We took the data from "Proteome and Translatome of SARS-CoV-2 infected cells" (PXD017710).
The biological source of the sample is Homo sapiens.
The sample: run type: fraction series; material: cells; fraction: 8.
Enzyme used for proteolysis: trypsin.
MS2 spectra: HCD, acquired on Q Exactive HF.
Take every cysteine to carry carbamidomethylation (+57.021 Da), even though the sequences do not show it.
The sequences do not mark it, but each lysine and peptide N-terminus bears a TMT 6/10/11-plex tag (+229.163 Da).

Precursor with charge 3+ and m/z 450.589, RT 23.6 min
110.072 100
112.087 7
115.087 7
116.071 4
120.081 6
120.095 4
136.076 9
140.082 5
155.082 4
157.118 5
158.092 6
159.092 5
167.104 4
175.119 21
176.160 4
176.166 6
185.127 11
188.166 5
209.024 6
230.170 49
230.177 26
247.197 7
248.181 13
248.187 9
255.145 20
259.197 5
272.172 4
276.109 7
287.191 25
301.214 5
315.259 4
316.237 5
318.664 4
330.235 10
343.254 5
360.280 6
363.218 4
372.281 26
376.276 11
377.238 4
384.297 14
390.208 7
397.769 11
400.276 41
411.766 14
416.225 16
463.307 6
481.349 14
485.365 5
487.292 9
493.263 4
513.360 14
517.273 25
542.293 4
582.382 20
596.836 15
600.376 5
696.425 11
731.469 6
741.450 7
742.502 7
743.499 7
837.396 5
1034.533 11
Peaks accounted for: 110.072: Imm-H, 230.170: tag ion, 400.276: b2, 372.281: a2, 287.191: b1, 517.273: y5, 175.119: y1, 582.382: b4, 255.145: y2-NH3, 416.225: y4, 513.360: b3, 696.425: b5, 112.087: Imm-R-NH3, 158.092: y1-NH3, 485.365: a3, 837.396: y8, 259.197: a1, 272.172: y2, 318.664: y6-H2O²⁺
Assignment: GLLS(-h2o)NHTGSPR (prob. 0.85); alternatively none of these (prob. 0.15)
PTMs: dehydration on S4
Chemical formula: C55[13C]4H97N18[15N]O17
Calculated mass: 1348.7414 Da
Explained intensity: 54%
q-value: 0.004
From protein: Chromatin assembly factor 1 subunit A (CHAF1A, Q13111)
Position in protein: 764-774
Measured neutral mass: 1348.745 Da